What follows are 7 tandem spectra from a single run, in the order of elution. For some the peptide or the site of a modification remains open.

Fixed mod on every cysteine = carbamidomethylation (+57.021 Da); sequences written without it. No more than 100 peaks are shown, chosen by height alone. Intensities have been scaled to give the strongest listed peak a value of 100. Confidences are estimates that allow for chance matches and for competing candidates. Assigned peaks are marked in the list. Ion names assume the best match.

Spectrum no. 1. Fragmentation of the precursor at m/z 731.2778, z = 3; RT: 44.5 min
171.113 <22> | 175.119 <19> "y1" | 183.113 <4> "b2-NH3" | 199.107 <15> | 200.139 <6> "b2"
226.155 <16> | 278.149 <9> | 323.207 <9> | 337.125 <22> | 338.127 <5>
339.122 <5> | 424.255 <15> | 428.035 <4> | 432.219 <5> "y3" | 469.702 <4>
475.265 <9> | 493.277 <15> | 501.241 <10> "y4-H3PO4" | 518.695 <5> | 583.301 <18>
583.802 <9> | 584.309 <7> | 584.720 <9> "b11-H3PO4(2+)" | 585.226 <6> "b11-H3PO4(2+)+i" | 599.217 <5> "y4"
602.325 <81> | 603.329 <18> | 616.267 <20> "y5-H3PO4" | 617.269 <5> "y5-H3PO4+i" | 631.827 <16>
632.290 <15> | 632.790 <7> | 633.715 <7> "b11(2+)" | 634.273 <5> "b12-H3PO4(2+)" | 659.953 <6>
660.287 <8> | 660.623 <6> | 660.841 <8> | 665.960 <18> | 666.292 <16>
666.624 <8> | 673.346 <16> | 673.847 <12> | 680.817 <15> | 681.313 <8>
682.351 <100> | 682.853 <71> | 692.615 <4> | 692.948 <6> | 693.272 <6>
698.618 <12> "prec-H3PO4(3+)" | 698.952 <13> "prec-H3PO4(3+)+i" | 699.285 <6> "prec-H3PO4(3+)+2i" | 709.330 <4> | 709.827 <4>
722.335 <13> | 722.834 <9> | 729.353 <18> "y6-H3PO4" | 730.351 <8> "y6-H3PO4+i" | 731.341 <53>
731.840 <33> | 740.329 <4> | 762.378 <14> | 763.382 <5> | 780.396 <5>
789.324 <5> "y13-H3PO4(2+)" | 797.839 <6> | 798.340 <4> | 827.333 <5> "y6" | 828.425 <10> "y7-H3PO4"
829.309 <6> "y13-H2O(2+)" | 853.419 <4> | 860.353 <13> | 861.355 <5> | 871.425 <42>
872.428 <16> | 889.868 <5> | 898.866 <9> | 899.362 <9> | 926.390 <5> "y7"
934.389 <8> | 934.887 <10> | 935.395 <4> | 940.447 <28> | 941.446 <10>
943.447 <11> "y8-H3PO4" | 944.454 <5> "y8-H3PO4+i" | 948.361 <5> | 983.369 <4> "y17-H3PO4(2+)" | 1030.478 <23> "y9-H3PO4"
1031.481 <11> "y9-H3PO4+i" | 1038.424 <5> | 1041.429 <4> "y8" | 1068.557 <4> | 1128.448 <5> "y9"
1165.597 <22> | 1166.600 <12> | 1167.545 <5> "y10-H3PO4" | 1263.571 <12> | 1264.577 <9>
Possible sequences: {"KASDDS[+79.9663]NEHSDVIDS[+79.9663]QER": "99%"}

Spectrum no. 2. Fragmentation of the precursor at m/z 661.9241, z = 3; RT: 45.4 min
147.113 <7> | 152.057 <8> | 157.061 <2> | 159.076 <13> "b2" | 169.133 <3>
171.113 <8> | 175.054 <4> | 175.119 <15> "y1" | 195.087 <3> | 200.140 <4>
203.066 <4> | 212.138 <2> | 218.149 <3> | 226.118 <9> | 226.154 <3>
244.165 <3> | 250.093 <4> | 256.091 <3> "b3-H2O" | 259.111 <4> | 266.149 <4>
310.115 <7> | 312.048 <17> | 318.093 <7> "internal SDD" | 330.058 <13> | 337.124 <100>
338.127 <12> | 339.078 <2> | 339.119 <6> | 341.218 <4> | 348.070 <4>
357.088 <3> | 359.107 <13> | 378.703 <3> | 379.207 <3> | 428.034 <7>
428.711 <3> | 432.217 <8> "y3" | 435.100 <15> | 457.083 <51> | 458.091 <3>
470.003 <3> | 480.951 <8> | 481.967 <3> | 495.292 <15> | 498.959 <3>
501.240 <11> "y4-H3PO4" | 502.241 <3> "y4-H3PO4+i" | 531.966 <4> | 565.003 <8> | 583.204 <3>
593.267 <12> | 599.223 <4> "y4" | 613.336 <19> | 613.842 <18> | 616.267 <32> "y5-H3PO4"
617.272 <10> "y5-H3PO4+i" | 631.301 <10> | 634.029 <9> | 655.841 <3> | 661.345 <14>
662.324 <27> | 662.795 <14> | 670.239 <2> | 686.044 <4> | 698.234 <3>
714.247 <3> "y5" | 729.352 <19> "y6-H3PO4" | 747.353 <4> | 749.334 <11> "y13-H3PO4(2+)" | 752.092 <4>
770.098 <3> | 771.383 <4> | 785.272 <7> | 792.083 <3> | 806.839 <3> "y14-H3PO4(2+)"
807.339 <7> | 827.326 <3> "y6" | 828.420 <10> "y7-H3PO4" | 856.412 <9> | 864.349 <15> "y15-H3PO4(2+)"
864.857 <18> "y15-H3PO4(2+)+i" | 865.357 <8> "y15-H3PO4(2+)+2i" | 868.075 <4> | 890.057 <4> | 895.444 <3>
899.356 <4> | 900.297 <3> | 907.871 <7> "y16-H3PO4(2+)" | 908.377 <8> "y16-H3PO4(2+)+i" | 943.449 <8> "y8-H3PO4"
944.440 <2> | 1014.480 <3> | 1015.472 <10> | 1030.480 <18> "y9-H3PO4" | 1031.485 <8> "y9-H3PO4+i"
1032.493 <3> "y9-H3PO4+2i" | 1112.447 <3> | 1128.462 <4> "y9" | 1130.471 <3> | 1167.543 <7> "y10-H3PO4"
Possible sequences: {"ASDDSNEHSDVIDS[+79.9663]QER": "99%"}

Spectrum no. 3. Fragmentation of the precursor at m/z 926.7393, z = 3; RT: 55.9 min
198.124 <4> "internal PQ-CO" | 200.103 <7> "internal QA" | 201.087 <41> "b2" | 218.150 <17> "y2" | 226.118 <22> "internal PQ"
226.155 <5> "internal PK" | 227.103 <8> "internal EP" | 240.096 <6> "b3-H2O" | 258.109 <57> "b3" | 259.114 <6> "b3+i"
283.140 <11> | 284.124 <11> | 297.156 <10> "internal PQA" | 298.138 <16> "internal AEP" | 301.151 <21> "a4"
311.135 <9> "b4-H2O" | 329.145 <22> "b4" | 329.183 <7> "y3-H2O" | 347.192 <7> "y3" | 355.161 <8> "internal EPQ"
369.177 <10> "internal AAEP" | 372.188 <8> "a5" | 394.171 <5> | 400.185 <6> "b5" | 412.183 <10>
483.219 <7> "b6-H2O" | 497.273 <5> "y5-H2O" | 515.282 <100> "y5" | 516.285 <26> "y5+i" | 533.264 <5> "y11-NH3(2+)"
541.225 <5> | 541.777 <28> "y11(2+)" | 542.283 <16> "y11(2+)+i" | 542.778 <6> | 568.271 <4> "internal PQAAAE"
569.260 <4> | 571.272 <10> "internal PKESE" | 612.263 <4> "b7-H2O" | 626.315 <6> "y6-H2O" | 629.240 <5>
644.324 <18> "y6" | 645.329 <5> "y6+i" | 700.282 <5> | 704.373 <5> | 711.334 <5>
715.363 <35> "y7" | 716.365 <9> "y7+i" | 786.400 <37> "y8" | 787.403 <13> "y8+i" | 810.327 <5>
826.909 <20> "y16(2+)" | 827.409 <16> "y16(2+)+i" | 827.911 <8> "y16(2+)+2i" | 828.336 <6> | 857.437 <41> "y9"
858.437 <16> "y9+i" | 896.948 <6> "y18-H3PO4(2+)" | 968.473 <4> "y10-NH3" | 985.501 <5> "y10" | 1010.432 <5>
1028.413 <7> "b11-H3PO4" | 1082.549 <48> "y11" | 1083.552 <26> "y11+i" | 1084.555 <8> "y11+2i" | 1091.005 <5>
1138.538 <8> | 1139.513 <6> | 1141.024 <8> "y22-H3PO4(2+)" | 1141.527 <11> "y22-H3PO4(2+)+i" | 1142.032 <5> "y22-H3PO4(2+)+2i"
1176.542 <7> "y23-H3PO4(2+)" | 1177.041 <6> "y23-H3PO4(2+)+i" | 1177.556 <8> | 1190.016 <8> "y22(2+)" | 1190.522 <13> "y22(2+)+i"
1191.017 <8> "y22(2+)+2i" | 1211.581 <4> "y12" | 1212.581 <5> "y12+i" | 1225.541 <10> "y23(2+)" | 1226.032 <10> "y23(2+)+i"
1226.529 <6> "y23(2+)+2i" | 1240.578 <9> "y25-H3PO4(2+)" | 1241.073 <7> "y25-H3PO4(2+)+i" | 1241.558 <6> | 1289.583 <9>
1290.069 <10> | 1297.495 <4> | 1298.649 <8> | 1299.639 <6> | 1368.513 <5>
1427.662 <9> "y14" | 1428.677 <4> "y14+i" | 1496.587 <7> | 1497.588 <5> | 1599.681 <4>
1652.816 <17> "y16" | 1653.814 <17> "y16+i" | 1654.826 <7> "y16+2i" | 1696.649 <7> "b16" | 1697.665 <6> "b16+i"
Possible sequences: {"AEGAATEEEGT[+79.9663]PKESEPQAAAEPAEAK": "99%"}

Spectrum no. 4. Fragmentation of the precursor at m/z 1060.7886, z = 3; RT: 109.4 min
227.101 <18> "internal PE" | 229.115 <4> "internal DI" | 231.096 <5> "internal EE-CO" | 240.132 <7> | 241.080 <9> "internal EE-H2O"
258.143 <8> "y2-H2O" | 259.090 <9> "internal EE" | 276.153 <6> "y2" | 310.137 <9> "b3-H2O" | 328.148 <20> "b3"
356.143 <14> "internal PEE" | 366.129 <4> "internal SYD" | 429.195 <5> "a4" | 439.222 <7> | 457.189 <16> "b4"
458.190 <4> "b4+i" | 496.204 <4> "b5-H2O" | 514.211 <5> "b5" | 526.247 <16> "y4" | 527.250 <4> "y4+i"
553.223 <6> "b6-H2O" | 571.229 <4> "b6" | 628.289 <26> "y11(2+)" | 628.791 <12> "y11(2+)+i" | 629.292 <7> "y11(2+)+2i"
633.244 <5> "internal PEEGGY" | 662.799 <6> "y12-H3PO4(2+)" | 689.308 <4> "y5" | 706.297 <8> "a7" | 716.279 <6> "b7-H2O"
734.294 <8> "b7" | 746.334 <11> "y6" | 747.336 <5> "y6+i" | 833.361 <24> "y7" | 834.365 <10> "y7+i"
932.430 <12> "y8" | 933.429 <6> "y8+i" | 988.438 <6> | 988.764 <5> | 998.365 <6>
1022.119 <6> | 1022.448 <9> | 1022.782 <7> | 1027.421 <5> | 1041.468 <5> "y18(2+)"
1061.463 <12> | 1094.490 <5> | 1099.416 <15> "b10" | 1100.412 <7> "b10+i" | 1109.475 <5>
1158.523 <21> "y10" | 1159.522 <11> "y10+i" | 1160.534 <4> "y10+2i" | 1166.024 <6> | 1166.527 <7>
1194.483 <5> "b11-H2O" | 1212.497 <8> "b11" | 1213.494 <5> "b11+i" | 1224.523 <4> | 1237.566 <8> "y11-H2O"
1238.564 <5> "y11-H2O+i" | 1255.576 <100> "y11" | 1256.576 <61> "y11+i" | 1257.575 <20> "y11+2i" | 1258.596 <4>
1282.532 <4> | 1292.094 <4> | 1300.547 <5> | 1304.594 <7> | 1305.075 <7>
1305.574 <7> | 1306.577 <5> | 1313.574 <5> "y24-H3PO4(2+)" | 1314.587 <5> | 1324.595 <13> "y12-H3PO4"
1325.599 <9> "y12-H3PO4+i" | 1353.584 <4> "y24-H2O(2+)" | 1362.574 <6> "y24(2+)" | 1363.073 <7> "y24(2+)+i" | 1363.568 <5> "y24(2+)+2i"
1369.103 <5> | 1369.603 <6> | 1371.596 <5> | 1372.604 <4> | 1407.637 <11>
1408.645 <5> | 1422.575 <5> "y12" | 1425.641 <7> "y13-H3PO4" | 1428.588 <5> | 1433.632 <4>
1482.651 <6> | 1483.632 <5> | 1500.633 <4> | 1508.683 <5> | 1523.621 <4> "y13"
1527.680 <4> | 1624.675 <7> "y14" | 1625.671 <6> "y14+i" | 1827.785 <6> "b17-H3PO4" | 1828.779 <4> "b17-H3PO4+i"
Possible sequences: {"TPEEGGYSYDISEKTTS[+79.9663]PPEVSGYSYEK": "99%"}

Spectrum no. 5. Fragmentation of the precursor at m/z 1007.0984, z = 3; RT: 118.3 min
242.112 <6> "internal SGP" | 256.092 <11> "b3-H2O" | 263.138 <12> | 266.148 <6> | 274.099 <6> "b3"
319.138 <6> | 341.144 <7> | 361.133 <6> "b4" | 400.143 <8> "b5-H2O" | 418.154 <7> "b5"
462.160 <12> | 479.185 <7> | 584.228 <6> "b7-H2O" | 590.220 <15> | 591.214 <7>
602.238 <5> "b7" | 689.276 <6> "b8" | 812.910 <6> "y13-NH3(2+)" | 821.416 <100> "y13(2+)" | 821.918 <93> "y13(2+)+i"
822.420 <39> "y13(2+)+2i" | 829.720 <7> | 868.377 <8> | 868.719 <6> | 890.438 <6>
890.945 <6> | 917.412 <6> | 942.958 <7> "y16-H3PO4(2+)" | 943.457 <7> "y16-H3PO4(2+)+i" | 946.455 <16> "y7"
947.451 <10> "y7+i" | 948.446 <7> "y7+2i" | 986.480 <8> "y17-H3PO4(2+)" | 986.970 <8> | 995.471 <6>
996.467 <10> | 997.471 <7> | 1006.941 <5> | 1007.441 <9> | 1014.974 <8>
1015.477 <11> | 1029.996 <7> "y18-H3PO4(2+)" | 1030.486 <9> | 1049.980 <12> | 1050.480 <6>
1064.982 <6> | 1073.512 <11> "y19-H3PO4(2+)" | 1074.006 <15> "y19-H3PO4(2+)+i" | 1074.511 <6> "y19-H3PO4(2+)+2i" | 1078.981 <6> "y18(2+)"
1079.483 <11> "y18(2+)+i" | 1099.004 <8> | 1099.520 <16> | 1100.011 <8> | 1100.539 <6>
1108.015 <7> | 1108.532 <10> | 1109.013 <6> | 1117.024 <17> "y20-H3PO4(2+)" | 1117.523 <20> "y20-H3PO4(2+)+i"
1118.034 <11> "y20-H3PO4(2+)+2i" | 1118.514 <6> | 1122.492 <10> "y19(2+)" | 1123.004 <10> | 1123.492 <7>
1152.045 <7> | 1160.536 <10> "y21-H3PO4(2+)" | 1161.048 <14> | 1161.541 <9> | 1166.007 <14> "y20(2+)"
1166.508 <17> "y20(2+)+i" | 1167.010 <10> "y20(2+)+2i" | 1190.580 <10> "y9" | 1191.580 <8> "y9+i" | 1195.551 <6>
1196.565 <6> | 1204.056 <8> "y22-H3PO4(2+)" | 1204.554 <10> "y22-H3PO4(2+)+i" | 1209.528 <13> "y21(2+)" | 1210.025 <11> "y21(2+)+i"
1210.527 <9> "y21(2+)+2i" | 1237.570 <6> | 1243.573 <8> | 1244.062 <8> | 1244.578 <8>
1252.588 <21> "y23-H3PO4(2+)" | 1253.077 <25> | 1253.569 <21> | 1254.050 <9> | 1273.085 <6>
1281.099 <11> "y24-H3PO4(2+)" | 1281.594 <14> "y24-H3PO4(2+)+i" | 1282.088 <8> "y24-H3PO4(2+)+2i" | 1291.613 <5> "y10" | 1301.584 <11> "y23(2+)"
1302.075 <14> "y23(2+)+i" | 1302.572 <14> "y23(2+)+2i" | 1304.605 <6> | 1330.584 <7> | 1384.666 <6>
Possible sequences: {"ASDSGPSSSSSSSSS[+79.9663]PPRTPFPYITCHR": "98%"}

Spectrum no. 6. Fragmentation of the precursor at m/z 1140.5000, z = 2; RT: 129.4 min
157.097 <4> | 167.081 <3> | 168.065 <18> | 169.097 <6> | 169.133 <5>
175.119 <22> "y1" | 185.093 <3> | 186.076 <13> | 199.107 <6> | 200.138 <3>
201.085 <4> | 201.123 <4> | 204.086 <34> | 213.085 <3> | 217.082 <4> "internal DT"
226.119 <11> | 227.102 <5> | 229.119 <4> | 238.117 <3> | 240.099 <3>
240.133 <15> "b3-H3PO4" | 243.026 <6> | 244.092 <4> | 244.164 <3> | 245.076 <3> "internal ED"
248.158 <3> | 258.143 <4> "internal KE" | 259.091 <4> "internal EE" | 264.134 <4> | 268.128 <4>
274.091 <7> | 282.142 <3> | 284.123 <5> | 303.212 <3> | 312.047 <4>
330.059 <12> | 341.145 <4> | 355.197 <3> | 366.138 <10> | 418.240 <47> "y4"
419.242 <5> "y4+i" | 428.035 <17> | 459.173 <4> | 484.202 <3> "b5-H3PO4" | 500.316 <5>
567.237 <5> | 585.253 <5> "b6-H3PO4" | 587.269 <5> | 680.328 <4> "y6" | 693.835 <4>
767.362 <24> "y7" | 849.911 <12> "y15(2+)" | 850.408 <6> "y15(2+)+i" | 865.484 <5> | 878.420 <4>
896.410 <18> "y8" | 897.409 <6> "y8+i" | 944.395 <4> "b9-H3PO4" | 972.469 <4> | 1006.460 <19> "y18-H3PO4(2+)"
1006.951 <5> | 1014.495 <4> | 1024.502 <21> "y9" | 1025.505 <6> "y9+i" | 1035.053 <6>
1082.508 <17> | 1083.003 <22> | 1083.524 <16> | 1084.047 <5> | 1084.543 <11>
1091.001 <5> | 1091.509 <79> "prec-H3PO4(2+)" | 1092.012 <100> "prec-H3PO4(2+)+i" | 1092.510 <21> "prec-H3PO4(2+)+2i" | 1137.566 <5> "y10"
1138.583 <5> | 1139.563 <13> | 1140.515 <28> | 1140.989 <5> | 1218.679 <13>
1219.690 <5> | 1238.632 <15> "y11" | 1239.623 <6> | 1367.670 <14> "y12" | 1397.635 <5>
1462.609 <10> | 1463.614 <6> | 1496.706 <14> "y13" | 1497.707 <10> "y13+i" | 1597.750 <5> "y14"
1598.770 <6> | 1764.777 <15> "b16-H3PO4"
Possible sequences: {"GLS[+79.9663]EDTTEETLKESFDGSVR": "75%", "GLSEDT[+79.9663]TEETLKESFDGSVR": "25%"}

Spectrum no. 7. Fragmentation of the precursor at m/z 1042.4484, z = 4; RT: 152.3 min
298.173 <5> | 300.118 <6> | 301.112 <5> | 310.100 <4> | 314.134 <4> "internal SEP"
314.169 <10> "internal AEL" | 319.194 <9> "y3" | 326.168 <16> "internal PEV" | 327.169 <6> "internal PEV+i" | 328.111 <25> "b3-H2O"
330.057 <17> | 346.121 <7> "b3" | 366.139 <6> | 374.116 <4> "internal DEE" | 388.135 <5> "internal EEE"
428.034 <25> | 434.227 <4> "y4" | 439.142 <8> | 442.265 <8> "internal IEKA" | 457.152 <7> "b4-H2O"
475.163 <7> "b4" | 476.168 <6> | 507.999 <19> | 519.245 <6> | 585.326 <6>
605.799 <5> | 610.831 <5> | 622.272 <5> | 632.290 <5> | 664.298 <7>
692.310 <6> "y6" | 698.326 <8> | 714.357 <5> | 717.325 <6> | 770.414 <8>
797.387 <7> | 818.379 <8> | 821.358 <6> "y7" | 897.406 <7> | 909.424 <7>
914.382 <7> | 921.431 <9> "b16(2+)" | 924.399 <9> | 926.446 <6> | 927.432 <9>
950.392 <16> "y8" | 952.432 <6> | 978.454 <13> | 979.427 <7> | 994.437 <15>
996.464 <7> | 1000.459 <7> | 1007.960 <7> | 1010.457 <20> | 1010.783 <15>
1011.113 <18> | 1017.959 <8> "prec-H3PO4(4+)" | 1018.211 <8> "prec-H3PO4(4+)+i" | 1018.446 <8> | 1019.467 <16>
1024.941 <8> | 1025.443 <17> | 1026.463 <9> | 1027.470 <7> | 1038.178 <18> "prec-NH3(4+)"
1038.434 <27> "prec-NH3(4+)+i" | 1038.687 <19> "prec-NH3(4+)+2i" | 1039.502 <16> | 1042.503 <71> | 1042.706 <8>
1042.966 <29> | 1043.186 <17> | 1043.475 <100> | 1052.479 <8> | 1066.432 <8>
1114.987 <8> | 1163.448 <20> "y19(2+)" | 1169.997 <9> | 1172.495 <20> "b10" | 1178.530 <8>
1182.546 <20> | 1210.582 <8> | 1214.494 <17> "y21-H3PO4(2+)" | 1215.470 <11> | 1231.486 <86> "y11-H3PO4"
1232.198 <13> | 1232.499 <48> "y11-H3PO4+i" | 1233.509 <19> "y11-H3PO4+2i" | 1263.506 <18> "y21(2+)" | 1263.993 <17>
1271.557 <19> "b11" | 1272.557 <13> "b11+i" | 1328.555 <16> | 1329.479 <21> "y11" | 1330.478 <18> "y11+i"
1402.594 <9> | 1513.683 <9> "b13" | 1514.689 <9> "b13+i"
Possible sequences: {"EESEPEVKEDVIEKAELEEMEEVHPS[+79.9663]DEEEEDATK": "90%"}

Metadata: Species in the dataset: Macaca mulatta and Rattus norvegicus. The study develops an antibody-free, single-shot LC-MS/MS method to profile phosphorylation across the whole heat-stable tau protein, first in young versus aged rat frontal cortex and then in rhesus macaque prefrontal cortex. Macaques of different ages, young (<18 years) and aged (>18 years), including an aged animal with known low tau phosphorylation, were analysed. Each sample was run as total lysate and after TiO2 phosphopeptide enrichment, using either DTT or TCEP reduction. Sample conditions: material: dorsolateral prefrontal cortex; time: 28.6 years of age; age group: aged; extract: heat-stable fraction, TiO2 phosphopeptide enrichment. Enzyme: trypsin. Spectra were acquired on Q Exactive.